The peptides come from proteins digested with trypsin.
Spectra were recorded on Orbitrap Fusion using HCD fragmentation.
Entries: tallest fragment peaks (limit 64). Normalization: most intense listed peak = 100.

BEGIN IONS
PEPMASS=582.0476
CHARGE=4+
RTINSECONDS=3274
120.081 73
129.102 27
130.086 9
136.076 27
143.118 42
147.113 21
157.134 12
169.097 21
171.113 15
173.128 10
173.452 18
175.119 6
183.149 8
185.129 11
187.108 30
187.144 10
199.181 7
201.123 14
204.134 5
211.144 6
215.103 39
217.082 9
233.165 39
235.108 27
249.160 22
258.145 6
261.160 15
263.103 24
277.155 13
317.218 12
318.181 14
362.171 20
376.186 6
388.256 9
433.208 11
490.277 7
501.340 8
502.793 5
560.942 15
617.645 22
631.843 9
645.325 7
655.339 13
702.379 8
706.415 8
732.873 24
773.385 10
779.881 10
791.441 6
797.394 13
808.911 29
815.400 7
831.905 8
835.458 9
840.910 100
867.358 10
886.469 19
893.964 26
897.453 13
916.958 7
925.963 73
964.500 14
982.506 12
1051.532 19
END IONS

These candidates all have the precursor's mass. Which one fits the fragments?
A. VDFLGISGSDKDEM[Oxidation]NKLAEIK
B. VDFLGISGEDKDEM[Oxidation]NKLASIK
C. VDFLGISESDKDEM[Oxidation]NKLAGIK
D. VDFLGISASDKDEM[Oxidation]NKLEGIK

C, VDFLGISESDKDEM[Oxidation]NKLAGIK. b and y ions that find a matching peak: 11 for A, 11 for B, 16 for C and 12 for D.

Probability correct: 0.99
Labelled peaks:
m/z 120.081: immonium F
m/z 129.102: y1-18
m/z 130.086: y1-17
m/z 143.118: LG-28 internal
m/z 147.113: y1
m/z 157.134: LA-28 internal
m/z 171.113: LG internal
m/z 173.128: IS-28 internal
m/z 185.129: LA internal
m/z 187.108: a2
m/z 201.123: IS internal
m/z 215.103: b2
m/z 217.082: SE internal
m/z 233.165: FL-28 internal
m/z 235.108: DF-28 internal
m/z 258.145: GIS internal
m/z 261.160: FL internal
m/z 263.103: DF internal
m/z 317.218: y3
m/z 318.181: FLG internal
m/z 362.171: b3
m/z 376.186: DFL internal
m/z 388.256: y4
m/z 433.208: DFLG internal
m/z 501.340: y5
m/z 560.942: y15^3
m/z 617.645: y17^3
m/z 631.843: y11^2
m/z 655.339: y18^3
m/z 732.873: y13^2
m/z 797.394: y14^2
m/z 808.911: y15-64^2
m/z 831.905: y15-18^2
m/z 840.910: y15^2
m/z 893.964: y17-64^2
m/z 897.453: y16^2
m/z 916.958: y17-18^2
m/z 925.963: y17^2
m/z 982.506: y18^2